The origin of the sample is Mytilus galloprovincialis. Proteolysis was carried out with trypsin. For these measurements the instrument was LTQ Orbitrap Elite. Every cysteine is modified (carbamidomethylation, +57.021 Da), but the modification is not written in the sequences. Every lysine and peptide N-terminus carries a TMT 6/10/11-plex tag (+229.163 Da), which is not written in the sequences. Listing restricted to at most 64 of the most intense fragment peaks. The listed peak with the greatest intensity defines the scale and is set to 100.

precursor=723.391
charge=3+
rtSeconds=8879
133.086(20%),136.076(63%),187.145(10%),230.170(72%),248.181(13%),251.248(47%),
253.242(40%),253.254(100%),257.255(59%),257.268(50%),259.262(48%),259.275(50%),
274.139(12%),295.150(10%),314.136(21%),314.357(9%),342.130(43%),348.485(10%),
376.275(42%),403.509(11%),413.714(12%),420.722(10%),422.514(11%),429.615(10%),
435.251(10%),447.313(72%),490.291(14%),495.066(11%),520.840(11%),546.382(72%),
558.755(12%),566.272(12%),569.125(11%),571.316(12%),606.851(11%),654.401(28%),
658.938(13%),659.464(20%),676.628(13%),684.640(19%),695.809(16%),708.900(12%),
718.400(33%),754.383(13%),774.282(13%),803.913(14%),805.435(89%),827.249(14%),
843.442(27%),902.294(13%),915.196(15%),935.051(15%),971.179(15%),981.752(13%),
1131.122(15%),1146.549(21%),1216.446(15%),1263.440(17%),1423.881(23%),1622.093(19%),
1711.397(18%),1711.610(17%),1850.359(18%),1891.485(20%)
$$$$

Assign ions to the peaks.
376.275 (y1), 447.313 (y2), 546.382 (y3), 659.464 (y4), 490.291 (b2), 718.400 (b4), 805.435 (b5), 1146.549 (b8), 654.401 (b4-CH4SO), 314.136 (internal-SPE), 342.130 (internal-PED), 136.076 (immonium Y), 230.170 (whole tag)

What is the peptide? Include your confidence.
LM(+15.99)LDSPEDAEYIVAK (confidence 99%)

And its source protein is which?
26S proteasome regulatory subunit RPN3 (MGAL_10B088474, A0A8B6GHX0), residues 432 to 446.